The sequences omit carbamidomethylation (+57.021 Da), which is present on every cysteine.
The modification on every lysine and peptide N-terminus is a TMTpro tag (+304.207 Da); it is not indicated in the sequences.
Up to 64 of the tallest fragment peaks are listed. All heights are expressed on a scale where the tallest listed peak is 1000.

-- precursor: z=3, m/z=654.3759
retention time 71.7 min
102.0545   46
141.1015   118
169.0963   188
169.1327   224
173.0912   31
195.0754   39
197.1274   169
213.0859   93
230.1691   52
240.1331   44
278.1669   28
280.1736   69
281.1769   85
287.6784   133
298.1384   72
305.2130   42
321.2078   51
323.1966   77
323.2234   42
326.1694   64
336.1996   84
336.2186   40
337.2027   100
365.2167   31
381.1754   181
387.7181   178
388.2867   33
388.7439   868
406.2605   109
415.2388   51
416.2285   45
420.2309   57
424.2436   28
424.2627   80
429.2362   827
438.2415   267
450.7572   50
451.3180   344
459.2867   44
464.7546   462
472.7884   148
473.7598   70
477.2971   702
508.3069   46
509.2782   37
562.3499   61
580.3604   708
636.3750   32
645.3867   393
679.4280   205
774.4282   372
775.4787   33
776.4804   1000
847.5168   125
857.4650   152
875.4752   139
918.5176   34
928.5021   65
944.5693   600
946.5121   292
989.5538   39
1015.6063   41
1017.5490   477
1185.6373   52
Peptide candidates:
  TAPAETAAPAPVEK (99%)
Formula: C75[13C]14H147N17[15N]4O27; Precursor error: -3.4 ppm; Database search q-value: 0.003; Termini: one end was not made by the enzyme; Order not fixed by the main ion series: P3-A4
Ion assignments:
102.0545   46 [imm(E)]
141.1015   118 [internal AP-CO]
169.0963   188 [internal AP]
169.1327   224 [internal PV-CO]
173.0912   31 [internal TA]
195.0754   39 [?]
197.1274   169 [internal PV]
213.0859   93 [?]
230.1691   52 [?]
240.1331   44 [internal APA]
278.1669   28 [?]
280.1736   69 [?]
281.1769   85 [?]
287.6784   133 [?]
298.1384   72 [internal PAE]
305.2130   42 [intact tag]
321.2078   51 [?]
323.1966   77 [?]
323.2234   42 [?]
326.1694   64 [internal PVE]
336.1996   84 [?]
336.2186   40 [?]
337.2027   100 [?]
365.2167   31 [internal PAPV]
381.1754   181 [?]
387.7181   178 [?]
388.2867   33 [?]
388.7439   868 [y4^2]
406.2605   109 [b1]
415.2388   51 [?]
416.2285   45 [?]
420.2309   57 [?]
424.2436   28 [?]
424.2627   80 [y5^2]
429.2362   827 [?]
438.2415   267 [?]
450.7572   50 [?]
451.3180   344 [y1]
459.2867   44 [b2-H2O]
464.7546   462 [?]
472.7884   148 [y6^2]
473.7598   70 [?]
477.2971   702 [b2]
508.3069   46 [y7^2]
509.2782   37 [?]
562.3499   61 [y2-H2O]
580.3604   708 [y2]
636.3750   32 [?]
645.3867   393 [b4]
679.4280   205 [y3]
774.4282   372 [b5]
775.4787   33 [?]
776.4804   1000 [y4]
847.5168   125 [y5]
857.4650   152 [b6-H2O]
875.4752   139 [b6]
918.5176   34 [a7]
928.5021   65 [b7-H2O]
944.5693   600 [y6]
946.5121   292 [b7]
989.5538   39 [a8]
1015.6063   41 [y7]
1017.5490   477 [b8]
1185.6373   52 [b10]

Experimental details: Phosphoproteomics runs (pSer/pThr/pTyr) of TMT-labelled multiplexed samples, acquired in several TMT batches, each fractionated before LC-MS. Proteins were digested with trypsin. Peptides were fragmented with HCD.